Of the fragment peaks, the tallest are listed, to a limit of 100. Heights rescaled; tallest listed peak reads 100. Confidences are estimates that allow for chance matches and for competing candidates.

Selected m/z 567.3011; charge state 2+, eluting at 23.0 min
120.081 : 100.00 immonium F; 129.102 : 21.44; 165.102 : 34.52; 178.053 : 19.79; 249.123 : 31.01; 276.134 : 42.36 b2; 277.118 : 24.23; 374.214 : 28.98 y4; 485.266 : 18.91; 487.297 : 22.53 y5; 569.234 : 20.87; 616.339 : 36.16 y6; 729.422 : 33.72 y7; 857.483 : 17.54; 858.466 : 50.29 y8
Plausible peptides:
- FQELQ(+0.98)LAAGR, 0.99
Explained intensity: 63%; Backbone bonds with an ion: 5 of 9

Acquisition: The digestion used trypsin. The experiment used Orbitrap Astral as its mass spectrometer.